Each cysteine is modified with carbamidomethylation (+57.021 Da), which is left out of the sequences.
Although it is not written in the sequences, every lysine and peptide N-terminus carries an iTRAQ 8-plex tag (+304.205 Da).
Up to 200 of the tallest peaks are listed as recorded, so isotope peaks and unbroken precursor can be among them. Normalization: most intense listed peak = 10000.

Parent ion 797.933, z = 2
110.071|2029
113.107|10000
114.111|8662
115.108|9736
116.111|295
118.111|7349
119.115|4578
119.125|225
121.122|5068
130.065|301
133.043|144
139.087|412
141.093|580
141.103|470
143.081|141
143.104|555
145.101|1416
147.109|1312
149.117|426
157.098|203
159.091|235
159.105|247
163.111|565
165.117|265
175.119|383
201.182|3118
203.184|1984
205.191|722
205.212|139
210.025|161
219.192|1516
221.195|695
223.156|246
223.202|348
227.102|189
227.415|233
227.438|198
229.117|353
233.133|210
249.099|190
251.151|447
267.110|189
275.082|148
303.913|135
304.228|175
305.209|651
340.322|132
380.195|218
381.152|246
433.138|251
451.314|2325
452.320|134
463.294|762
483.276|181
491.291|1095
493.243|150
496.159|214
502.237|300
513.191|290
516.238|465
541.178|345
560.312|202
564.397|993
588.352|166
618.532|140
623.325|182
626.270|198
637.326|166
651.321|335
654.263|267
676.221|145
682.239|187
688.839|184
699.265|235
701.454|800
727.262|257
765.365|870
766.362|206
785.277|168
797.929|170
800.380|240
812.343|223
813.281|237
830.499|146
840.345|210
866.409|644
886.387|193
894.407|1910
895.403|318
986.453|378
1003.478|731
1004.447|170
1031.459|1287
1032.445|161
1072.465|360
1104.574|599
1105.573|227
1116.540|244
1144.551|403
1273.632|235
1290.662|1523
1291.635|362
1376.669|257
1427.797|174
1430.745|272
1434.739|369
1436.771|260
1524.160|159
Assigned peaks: 451.314 -> y1 +K, 564.397 -> y2 +L, 701.454 -> y3 +H, 830.499 -> y4 +E, 1104.574 -> y6 +CN, 491.291 -> b1 +W, 651.321 -> b2 +C, 765.365 -> b3 +N, 894.407 -> b4 +E, 1031.459 -> b5 +H, 516.238 -> b5++, 1144.551 -> b6 +L, 463.294 -> a1, 623.325 -> a2, 866.409 -> a4, 797.929 -> p++, 380.195 -> internal EHL, 381.152 -> internal NEH, 541.178 -> internal CNEH, 110.071 -> imm(H), 133.043 -> imm(C(cam)), 159.091 -> imm(W), 305.209 -> intact tag, 113.107 -> reporter ion, 114.111 -> reporter ion, 115.108 -> reporter ion, 116.111 -> reporter ion, 118.111 -> reporter ion, 119.115 -> reporter ion, 121.122 -> reporter ion, 452.320 -> y1 M+1, 766.362 -> b3 M+1, 895.403 -> b4 M+1, 1105.573 -> y6 M+1
Sequence: WCNEHLK
Conf.: high
Mods: only the fixed ones
Molecular formula: C57[13C]14H111N19[15N]2O18S
Neutral mass: 1593.851 Da

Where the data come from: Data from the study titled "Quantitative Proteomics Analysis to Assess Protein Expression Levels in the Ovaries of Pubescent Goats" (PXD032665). Material from Capra hircus was analysed. Sample conditions: strain: Anhui white goat; material: ovary; itraq mix: prepubertal and pubertal ovaries. Digestion was done with trypsin. What were the spectra measured on? Q Exactive HF.